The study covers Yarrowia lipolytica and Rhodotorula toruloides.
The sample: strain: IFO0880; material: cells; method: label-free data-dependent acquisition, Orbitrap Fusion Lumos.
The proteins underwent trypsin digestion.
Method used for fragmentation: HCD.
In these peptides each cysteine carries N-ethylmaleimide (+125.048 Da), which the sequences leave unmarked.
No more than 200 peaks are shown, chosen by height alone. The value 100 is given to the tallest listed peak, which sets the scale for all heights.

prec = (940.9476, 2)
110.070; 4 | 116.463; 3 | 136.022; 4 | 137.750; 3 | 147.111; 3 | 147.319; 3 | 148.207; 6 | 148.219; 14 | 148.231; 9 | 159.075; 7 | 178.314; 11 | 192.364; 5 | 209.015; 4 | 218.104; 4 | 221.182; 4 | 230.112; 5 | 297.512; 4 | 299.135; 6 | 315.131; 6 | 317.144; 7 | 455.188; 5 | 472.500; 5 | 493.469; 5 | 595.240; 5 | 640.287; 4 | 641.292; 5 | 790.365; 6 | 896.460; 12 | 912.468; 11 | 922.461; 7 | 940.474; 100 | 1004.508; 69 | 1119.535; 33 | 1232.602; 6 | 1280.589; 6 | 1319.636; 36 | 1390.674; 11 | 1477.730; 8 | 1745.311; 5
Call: SAASSSASLDPSTQAEMLK [almost certain]
Mods: none; Precursor error: -1.4 ppm; Bonds covered: 10 of 18; Stretches of unproven order: S1-A2, P11-L18
Fragment assignments: 147.111 y1; 159.075 b2; 230.112 b3; 299.135 b4-H2O; 317.144 b4; 1004.508 y9; 1119.535 y10; 1232.602 y11; 1319.636 y12; 1390.674 y13; 1477.730 y14